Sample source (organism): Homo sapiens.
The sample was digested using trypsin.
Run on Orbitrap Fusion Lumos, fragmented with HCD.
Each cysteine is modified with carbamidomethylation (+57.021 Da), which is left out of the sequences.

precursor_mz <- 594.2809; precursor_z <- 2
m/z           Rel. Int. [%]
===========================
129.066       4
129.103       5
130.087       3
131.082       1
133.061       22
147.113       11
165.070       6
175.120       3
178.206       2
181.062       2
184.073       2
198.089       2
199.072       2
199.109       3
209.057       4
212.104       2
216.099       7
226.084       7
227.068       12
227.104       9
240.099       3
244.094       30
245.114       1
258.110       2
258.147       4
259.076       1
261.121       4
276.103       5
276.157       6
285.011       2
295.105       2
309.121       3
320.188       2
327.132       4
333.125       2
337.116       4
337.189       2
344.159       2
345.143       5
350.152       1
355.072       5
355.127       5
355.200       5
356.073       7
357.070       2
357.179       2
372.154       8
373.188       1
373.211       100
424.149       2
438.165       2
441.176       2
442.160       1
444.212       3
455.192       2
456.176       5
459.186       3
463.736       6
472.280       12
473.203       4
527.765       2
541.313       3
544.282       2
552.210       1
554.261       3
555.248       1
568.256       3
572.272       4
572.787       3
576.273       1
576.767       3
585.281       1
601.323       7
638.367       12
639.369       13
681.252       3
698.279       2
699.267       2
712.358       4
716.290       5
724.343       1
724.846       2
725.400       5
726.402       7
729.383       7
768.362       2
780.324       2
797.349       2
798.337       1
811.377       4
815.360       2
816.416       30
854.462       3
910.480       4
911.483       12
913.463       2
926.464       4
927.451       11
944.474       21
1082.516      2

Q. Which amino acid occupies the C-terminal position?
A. K, that is, lysine.

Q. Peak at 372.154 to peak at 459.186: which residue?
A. A difference of 87.032 is observed; it matches serine (S), residue mass 87.032.

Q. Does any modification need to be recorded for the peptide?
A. No.

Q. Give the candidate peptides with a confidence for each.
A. {"DQQSQEVPEK": "99%"}

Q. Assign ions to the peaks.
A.
mz,ion
147.113,y(1) +K
276.157,y(2) +E
373.211,y(3) +P
472.280,y(4) +V
601.323,y(5) +E
729.383,y(6) +Q
816.416,y(7) +S
944.474,y(8) +Q
244.094,b(2) +DQ
372.154,b(3) +Q
459.186,b(4) +S
716.290,b(6) +QE
815.360,b(7) +V
129.103,y(1)-H2O
130.087,y(1)-NH3
258.147,y(2)-H2O
355.200,y(3)-H2O
712.358,y(6)-NH3
926.464,y(8)-H2O
927.451,y(8)-NH3
463.736,y(8)-H2O(2+)
527.765,y(9)-H2O(2+)
226.084,b(2)-H2O
227.068,b(2)-NH3
355.127,b(3)-NH3
441.176,b(4)-H2O
442.160,b(4)-NH3
698.279,b(6)-H2O
699.267,b(6)-NH3
797.349,b(7)-H2O
798.337,b(7)-NH3
216.099,a(2)
344.159,a(3)
585.281,parent-H2O(2+)
199.109,internal PE-CO
227.104,internal PE
240.099,internal QE-H2O
258.110,internal QE
327.132,internal SQE-H2O
345.143,internal SQE
357.179,internal QEV
444.212,internal SQEV
473.203,internal QSQE

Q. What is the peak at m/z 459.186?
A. m/z: 459.186 | Ion: b(4) | Description: the first 4 residues (DQQS), charge 1+

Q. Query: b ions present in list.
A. b2, b3, b4, b6 and b7.

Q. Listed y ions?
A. y1, y2, y3, y4, y5, y6, y7 and y8.

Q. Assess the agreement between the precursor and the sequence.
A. The computed m/z is 594.2806; the error is therefore +0.5 ppm.